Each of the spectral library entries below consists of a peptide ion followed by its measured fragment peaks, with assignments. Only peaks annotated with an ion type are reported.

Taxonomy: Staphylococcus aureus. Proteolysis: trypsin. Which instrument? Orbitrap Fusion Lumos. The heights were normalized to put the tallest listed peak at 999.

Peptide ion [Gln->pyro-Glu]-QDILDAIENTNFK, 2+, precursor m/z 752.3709
120.080 75 imm. F
129.102 92 y1-H2O
147.113 108 y1
199.180 62 internal IL-CO
201.123 72 internal DI-CO
216.098 79 internal NT
227.175 62 internal IL
229.118 141 internal DI
294.181 147 y2
300.156 164 internal LDA
312.155 399 a3
340.151 350 b3
342.201 159 internal DIL
391.196 55 y3-NH3
408.224 206 y3
425.239 215 a4
453.234 540 b4
509.273 234 y4
568.261 633 b5
621.287 51 b6-H2O
623.313 491 y5
639.300 153 b6
734.351 218 y6-H2O
735.336 147 y6-NH3
848.423 92 y7-NH3
865.441 720 y7
919.448 65 y8-NH3
936.478 727 y8
1033.503 89 y9-H2O
1034.488 189 y9-NH3
1051.509 999 y9
Confidence in the match: 0.99

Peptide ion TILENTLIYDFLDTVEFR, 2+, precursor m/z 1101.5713
136.075 73 imm. Y
187.143 178 a2
215.139 218 b2
243.133 93 internal LE
322.187 169 y2
651.349 260 y5
1026.530 419 y8
1141.547 262 y9
1304.614 897 y10
1417.698 999 y11
1530.793 393 y12
1745.868 180 y14
Confidence in the match: 0.99

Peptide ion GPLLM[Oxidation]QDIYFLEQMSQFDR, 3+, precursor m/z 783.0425
120.080 512 imm. F
136.075 283 imm. Y
175.118 234 y1
201.123 64 internal DI-CO
216.097 60 internal SQ
229.118 73 internal DI
243.133 101 internal LE
290.146 63 y2
437.215 211 y3
447.200 69 y7-H2O++
565.272 154 y4
652.305 999 y5
656.348 81 b6
714.346 79 internal PLLM[Oxidation]QD
753.356 61 b7-H2O
771.371 312 b7
884.454 358 b8
894.381 205 y7-NH3
911.404 788 y7
1040.448 819 y8
1047.517 687 b9
1153.533 276 y9
1194.590 435 b10
Confidence in the match: 0.99